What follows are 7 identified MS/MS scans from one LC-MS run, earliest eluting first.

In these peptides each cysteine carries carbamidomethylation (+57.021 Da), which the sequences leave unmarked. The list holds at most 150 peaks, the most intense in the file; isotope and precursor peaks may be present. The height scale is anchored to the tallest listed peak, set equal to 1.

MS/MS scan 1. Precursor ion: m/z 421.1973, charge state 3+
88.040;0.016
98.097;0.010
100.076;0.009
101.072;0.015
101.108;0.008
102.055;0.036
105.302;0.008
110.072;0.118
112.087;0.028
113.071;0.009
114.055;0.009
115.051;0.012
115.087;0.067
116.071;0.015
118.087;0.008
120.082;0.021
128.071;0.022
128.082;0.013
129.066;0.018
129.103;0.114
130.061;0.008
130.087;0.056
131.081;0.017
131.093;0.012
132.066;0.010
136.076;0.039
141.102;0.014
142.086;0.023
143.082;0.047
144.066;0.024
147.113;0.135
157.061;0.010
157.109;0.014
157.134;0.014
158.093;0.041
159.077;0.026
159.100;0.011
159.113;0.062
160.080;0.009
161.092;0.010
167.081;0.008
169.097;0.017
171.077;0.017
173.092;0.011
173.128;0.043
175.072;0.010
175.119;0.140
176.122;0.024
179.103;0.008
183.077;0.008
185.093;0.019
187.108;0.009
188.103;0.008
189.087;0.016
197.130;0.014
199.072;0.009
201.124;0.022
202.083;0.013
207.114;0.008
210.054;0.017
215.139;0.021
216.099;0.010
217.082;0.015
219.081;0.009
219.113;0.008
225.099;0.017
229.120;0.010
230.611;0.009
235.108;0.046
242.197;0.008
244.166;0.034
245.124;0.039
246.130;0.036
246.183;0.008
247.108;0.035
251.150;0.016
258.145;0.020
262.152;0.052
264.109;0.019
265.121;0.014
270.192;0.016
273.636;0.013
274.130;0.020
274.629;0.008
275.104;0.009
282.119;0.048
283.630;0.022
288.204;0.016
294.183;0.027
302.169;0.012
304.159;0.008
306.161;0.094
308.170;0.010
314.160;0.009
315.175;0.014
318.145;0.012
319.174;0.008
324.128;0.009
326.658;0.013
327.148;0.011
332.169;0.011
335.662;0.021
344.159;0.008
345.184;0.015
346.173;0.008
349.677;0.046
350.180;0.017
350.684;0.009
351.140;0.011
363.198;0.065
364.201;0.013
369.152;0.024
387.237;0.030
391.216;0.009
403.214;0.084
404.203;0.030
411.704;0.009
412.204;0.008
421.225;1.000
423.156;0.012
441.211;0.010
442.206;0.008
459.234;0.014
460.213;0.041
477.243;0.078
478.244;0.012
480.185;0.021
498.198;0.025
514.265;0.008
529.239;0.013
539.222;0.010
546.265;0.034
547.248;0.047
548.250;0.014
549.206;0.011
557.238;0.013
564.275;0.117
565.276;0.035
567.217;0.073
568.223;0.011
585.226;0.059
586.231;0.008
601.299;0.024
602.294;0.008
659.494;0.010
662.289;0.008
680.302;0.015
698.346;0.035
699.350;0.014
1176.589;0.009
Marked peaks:
102.055	immonium E
110.072	immonium H
112.087	immonium R-NH3
157.109	y1-H2O
158.093	y1-NH3
175.119	y1
176.122	y1 isotope
230.611	y4-NH3 2+
245.124	y2-NH3
262.152	y2
264.109	b3-H2O
273.636	y5-H2O 2+
274.130	y5-NH3 2+
274.629	y5-NH3 2+ isotope
282.119	b3
345.184	y3-H2O
346.173	y3-NH3
351.140	b4-H2O
363.198	y3
364.201	y3 isotope
369.152	b4
459.234	y4-H2O
460.213	y4-NH3
477.243	y4
478.244	y4 isotope
480.185	b5-H2O
498.198	b5
546.265	y5-H2O
547.248	y5-NH3
548.250	y5-NH3 isotope
564.275	y5
565.276	y5 isotope
567.217	b6-H2O
568.223	b6-H2O isotope
585.226	b6
586.231	b6 isotope
680.302	b7-H2O
Possible sequences: {"SGHSESLSNTSR": 0.99}
Elemental formula: C48H80N18O22 | Bonds covered: 9 of 11 | Precursor neutral mass: 1260.570 Da

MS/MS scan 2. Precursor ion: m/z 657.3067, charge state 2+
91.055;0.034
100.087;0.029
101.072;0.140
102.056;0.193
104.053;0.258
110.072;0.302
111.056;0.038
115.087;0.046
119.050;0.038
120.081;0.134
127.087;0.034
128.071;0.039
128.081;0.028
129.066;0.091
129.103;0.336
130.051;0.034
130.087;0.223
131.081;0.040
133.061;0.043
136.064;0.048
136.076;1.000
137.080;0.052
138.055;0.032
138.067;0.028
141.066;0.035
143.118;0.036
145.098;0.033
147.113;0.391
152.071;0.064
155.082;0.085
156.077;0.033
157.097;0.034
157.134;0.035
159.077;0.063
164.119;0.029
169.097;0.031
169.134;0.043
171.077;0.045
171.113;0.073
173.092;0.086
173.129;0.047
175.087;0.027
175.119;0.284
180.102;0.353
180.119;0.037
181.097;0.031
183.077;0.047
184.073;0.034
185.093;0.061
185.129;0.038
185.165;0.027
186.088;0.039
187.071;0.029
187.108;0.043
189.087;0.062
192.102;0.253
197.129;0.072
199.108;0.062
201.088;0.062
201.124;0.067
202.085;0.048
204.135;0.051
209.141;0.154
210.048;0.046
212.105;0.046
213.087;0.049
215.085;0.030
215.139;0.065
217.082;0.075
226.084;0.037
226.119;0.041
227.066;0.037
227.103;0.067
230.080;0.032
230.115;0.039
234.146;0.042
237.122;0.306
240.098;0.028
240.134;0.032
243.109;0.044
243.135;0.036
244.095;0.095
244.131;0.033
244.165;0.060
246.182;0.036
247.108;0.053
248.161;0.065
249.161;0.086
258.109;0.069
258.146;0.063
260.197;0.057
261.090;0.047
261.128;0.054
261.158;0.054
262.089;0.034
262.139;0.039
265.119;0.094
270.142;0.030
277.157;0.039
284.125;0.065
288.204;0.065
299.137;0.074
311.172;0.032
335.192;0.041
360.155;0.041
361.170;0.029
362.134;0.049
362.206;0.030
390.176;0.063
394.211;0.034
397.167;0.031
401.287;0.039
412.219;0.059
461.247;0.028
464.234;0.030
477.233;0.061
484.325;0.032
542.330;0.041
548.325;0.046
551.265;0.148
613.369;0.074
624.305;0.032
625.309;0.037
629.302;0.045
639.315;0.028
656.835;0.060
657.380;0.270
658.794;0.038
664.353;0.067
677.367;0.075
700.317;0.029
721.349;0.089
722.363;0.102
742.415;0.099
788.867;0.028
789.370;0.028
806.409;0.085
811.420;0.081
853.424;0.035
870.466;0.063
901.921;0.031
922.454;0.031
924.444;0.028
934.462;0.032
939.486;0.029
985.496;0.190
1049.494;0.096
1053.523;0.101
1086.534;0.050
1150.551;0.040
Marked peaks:
101.072	immonium Q
102.056	immonium E
104.053	immonium M
136.076	immonium Y
137.080	immonium Y isotope
175.119	y1
237.122	a2
247.108	b2-H2O
265.119	b2
288.204	y2
362.134	b3-H2O
401.287	y3
484.325	y4-CH4SO
548.325	y4
613.369	y5-CH4SO
625.309	p-CH4SO 2+
677.367	y5
742.415	y6-CH4SO
806.409	y6
870.466	y7-CH4SO
934.462	y7
985.496	y8-CH4SO
1049.494	y8
1150.551	y9
Possible sequences: {"YTDQEEM(+15.99)LIR": 0.99}
Elemental formula: C55H88N14O21S | Bonds covered: 9 of 9 | Precursor neutral mass: 1312.599 Da

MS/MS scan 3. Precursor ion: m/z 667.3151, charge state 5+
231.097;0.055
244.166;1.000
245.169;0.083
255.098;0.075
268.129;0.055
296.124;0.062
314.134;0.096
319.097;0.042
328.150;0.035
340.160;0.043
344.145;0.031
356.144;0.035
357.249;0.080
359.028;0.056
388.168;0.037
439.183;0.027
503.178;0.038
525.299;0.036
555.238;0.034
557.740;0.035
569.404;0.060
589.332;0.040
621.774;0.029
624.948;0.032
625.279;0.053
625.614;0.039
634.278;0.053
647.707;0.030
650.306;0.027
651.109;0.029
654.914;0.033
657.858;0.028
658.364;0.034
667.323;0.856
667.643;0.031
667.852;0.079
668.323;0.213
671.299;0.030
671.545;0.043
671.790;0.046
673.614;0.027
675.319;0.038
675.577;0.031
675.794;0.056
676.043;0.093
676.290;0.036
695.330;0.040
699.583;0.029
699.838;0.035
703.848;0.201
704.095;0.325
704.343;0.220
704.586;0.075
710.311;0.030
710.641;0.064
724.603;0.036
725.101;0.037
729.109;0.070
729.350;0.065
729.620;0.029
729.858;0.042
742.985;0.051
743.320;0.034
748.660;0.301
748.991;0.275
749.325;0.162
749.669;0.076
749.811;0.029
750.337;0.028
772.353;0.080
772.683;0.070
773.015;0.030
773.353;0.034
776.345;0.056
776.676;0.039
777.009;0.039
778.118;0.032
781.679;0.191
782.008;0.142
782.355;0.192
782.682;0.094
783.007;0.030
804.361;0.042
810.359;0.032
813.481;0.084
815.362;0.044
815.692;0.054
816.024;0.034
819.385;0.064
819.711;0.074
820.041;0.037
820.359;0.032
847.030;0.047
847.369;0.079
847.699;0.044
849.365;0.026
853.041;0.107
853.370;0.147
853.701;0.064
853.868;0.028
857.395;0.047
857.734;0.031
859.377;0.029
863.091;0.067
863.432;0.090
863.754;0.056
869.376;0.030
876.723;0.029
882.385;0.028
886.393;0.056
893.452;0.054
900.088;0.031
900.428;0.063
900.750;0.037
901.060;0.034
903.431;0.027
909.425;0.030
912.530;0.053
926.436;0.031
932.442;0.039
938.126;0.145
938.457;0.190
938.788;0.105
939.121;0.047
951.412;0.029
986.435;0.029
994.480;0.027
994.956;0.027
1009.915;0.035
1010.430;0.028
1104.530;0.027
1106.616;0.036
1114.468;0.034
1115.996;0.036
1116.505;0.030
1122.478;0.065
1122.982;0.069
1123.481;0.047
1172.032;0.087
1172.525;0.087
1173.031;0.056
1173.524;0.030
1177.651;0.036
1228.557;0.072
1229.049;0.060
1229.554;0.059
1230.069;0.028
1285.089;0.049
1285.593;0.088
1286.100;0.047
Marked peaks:
244.166	y2
245.169	y2 isotope
255.098	b2-CH4SO
319.097	b2
340.160	int(PQN)
344.145	int(VED)
356.144	b3-CH4SO
357.249	y3
503.178	b4-H2O
525.299	y9 2+
569.404	y5
589.332	y11 2+
657.858	y12 2+
658.364	y12 2+ isotope
673.614	b16 3+
742.985	b18 3+
743.320	b18 3+ isotope
813.481	y7
863.091	y22 3+
863.432	y22 3+ isotope
912.530	y8
938.126	y24 3+
938.457	y24 3+ isotope
938.788	y24 3+ 2nd isotope
939.121	y24 3+ 3rd isotope
1009.915	b16 2+
1106.616	y10
1177.651	y11
1285.593	y22-NH3 2+
1286.100	y22-NH3 2+ isotope
Possible sequences: {"(+42.01)-M(+15.99)ETTPQNEHNEHQQQQHAGHVEDVLLPK": 0.90}
Elemental formula: C139H214N44O50S | Bonds covered: 12 of 27 | Precursor neutral mass: 3331.539 Da

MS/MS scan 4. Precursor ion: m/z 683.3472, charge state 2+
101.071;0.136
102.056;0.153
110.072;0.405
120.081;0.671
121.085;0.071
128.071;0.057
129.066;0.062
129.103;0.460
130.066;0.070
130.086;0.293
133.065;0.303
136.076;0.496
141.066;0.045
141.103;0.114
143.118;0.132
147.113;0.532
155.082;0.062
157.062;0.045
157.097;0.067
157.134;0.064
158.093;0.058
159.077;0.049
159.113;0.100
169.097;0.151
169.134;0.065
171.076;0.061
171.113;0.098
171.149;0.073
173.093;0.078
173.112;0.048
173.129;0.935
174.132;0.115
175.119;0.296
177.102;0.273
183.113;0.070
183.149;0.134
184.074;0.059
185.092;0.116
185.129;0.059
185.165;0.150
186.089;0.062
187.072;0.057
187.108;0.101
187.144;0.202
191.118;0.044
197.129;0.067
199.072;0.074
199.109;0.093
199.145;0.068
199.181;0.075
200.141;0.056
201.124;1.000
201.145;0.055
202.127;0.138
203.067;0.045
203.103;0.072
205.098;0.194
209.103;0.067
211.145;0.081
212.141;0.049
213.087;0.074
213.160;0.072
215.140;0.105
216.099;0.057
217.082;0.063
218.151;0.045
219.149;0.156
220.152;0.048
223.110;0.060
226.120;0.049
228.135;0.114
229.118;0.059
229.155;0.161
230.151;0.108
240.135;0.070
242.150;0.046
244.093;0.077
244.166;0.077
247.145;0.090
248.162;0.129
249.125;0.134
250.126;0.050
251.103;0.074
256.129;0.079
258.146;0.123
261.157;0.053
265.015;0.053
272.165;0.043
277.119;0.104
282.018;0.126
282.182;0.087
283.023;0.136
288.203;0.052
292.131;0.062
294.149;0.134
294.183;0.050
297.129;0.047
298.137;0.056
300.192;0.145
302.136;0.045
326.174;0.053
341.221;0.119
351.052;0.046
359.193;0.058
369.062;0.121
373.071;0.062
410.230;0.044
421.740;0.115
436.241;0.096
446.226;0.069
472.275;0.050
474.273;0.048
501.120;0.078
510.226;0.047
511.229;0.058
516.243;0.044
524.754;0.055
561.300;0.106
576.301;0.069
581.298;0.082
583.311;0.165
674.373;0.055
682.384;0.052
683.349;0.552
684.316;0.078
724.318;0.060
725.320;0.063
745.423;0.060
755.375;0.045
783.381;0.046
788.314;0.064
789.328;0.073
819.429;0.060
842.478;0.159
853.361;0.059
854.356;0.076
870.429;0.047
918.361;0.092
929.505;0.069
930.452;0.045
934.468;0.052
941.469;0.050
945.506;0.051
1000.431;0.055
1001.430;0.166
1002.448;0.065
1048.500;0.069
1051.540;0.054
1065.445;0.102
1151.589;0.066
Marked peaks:
110.072	immonium H
120.081	immonium F
121.085	immonium F isotope
129.103	y1-H2O
130.086	y1-NH3
147.113	y1
177.102	a2
205.098	b2
230.151	y2-H2O
248.162	y2
410.230	y7 2+
436.241	y4
516.243	y9-NH3 2+
524.754	y9 2+
581.298	y10 2+
583.311	y5
683.349	p 2+
783.381	b7
819.429	y7
930.452	b8
934.468	y8
1048.500	y9
Possible sequences: {"GFLNDHVFSTTK": 0.99}
Elemental formula: C62H92N16O19 | Bonds covered: 8 of 11 | Precursor neutral mass: 1364.680 Da

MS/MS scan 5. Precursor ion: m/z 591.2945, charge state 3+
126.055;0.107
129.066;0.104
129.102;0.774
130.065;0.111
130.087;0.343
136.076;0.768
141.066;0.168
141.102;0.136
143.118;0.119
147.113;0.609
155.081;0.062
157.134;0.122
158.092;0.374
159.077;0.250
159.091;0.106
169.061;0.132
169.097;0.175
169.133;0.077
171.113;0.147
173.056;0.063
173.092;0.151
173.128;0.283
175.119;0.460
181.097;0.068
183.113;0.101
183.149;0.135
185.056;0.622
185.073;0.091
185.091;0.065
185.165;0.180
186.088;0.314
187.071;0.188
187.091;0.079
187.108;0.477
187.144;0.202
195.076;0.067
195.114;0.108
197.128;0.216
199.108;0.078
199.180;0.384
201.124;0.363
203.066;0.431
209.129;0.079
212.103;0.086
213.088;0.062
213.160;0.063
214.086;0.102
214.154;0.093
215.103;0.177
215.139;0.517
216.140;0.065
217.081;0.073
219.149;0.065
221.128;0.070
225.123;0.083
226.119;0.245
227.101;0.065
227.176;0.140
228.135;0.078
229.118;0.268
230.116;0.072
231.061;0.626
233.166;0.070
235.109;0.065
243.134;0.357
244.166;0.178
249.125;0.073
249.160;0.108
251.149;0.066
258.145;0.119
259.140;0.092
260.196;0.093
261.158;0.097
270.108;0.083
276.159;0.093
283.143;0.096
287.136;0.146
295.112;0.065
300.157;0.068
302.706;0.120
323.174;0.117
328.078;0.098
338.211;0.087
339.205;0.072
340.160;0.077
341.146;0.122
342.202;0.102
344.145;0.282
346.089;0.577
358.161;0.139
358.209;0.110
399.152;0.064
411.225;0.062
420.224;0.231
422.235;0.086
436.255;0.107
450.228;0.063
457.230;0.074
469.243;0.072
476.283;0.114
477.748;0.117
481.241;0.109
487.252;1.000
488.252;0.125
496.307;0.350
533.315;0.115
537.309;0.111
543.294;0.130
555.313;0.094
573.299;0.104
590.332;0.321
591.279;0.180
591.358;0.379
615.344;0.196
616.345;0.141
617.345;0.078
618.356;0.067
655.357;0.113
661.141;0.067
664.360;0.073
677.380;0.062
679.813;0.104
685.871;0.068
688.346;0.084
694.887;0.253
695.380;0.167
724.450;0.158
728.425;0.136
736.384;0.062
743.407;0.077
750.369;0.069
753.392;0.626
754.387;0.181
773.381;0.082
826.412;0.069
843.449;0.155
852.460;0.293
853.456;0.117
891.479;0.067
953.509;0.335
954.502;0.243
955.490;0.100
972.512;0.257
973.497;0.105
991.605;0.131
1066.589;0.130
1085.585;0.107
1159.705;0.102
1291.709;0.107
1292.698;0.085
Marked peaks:
129.102	y1-H2O
130.087	y1-NH3
147.113	y1
203.066	a2
231.061	b2
258.145	y2-H2O
276.159	y2
328.078	b3-H2O
341.146	int(PNE)
342.202	int(VEL)
344.145	int(DVE)
346.089	b3
358.161	int(IED)
422.235	y7 2+
457.230	int(DVEL)
469.243	y4-H2O
477.748	y8-H2O 2+
487.252	y4
488.252	y4 isotope
543.294	y9 2+
615.344	y5
616.345	y5 isotope
617.345	y5 2nd isotope
655.357	y11-H2O 2+
664.360	y11 2+
728.425	y6
843.449	y7
955.490	y8-NH3
972.512	y8
1085.585	y9
Possible sequences: {"DDDVELIEDLKPNEK": 0.99}
Elemental formula: C75H122N18O31 | Bonds covered: 11 of 14 | Precursor neutral mass: 1770.862 Da

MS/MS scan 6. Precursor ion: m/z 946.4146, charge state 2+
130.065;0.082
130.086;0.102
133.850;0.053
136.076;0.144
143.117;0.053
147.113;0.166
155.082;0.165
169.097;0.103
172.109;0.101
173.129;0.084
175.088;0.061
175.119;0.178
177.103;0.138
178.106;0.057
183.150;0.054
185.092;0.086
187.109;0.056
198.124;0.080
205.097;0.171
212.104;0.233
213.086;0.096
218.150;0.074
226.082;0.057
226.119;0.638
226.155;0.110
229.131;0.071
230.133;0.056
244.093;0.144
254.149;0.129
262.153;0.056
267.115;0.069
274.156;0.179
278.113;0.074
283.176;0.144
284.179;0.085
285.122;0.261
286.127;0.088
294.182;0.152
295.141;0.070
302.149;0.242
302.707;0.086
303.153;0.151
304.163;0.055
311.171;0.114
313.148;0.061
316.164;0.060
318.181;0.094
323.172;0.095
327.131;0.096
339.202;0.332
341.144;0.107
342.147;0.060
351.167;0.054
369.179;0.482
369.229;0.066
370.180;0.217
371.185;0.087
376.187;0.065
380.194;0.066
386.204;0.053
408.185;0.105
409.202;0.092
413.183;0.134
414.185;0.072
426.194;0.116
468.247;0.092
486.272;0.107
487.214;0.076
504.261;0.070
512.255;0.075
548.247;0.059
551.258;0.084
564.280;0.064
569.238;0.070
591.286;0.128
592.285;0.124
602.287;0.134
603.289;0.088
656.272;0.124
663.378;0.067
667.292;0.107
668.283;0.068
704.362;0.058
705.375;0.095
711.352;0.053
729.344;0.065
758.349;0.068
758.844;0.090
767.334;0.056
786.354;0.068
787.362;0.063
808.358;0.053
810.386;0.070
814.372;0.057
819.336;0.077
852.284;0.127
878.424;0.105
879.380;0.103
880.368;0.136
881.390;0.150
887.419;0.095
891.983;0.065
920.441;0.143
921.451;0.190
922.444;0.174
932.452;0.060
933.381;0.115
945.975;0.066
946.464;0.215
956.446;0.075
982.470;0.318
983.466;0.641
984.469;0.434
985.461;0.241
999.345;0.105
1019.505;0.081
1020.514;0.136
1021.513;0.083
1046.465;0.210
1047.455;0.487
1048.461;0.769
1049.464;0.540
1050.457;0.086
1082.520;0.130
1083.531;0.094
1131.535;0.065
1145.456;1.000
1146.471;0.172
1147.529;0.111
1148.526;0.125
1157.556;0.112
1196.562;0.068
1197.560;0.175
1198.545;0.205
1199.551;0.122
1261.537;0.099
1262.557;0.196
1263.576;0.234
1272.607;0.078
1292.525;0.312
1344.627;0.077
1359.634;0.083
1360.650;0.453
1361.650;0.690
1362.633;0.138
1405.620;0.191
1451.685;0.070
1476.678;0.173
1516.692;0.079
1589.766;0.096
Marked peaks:
130.086	y1-NH3
136.076	immonium Y
147.113	y1
244.093	b3-H2O
294.182	y2
341.144	b4-H2O
487.214	b5
569.238	y4
656.272	y5
767.334	y12 2+
819.336	y6
933.381	y7
1145.456	y9
1292.525	y10
1405.620	y11
Possible sequences: {"SSSPQLFPDNYSCDFK": 0.99}
Elemental formula: C83H118N20O29S | Bonds covered: 10 of 15 | Precursor neutral mass: 1890.815 Da

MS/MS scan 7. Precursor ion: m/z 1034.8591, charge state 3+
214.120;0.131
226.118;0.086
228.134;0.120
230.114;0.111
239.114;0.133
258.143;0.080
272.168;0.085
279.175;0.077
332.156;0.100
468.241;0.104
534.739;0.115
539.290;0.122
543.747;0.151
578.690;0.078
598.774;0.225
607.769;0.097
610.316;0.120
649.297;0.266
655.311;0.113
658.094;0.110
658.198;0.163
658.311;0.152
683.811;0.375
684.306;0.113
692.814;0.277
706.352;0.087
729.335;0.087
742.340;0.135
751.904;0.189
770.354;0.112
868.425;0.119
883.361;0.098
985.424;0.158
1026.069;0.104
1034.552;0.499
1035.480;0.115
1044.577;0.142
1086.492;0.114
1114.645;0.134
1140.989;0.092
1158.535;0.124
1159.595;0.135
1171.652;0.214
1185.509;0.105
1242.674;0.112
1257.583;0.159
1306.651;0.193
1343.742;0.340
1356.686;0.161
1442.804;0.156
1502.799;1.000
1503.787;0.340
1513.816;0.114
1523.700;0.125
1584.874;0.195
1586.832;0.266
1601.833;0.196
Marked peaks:
230.114	int(TQ)
239.114	b2
534.739	b11-H2O 2+
543.747	b11 2+
598.774	b12-H2O 2+
607.769	b12 2+
649.297	b13-H2O 2+
655.311	b6
658.311	b13 2+
692.814	b14-H2O 2+
706.352	b7-CH4SO
742.340	b15-H2O 2+
751.904	y14 2+
770.354	b7
985.424	b10
1044.577	y10
1086.492	b11
1159.595	y11
1502.799	y14
Possible sequences: {"THGLM(+15.99)VDSGATQTSVVPVFDGYAVTHAVVK": 0.90}
Elemental formula: C137H216N36O44S | Bonds covered: 10 of 29 | Precursor neutral mass: 3101.555 Da

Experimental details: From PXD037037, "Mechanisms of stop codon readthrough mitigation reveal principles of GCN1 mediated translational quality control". The study's record names Caenorhabditis elegans and Homo sapiens. Cleaved with trypsin. Instrument = Q Exactive HF; fragmentation = HCD.